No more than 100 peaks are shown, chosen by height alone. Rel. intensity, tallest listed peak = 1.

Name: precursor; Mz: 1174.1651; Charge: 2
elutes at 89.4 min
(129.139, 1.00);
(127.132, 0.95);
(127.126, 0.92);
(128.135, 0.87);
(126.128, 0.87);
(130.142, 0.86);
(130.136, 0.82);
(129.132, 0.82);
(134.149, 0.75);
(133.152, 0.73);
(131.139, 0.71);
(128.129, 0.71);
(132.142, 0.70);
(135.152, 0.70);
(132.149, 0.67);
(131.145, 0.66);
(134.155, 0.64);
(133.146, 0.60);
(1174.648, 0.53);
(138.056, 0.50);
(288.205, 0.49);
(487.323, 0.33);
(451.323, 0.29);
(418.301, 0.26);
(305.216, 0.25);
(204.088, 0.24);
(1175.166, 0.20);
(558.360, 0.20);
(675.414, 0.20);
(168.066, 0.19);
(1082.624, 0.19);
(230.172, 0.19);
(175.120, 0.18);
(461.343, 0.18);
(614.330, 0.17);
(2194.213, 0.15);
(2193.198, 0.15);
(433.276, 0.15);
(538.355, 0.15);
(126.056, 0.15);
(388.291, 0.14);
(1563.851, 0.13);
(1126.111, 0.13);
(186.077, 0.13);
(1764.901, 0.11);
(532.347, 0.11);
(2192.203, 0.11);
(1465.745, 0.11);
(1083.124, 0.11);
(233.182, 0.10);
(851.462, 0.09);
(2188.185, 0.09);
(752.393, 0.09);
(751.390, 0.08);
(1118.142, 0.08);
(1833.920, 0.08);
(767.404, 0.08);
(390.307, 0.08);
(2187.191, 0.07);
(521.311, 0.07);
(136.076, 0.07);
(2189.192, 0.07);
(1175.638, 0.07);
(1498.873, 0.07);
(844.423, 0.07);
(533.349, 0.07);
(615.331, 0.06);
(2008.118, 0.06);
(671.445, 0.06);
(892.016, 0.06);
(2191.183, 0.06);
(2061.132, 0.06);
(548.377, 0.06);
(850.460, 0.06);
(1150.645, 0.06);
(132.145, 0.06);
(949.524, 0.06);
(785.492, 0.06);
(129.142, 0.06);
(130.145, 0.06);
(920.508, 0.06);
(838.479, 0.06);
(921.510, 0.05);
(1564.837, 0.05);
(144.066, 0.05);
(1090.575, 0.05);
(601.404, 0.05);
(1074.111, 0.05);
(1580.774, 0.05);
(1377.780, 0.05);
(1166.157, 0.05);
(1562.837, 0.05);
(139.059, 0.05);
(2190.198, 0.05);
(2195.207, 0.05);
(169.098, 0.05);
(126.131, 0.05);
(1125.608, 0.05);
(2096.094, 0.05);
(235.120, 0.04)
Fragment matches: y1+ at 175.120 | y2+ at 288.205 | y6+ at 614.330 | y7+ at 751.390 | y8+ at 850.460 | y9+ at 949.524 | y15+ at 1562.837 | b5+ at 785.492 | tag ion at 305.216 | reporter at 126.128 | reporter at 126.131 | reporter at 127.126 | reporter at 127.132 | reporter at 128.129 | reporter at 128.135 | reporter at 129.132 | reporter at 129.139 | reporter at 129.142 | reporter at 130.136 | reporter at 130.142 | reporter at 130.145 | reporter at 131.139 | reporter at 131.145 | reporter at 132.142 | reporter at 132.145 | reporter at 132.149 | reporter at 133.146 | reporter at 133.152 | reporter at 134.149 | reporter at 134.155 | reporter at 135.152 | y6+ isotope at 615.331
First choice: (+42.01)-AAPAK(+304.21)GENLSLVVHGPGDIR
Est. probability: 99%
Calculated monoisotopic mass: 2346.2980 Da
Error: +7.5 ppm
Share of listed intensity explained: 66%
Bond coverage: 7 of 19
Observed mass: 2346.316 Da

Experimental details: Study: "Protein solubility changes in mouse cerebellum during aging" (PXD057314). Material from Mus musculus was analysed. Sample conditions: run type: fraction series; material: cerebellum; fraction: 64. Digested with trypsin. Run on Orbitrap Exploris 480, fragmented with HCD.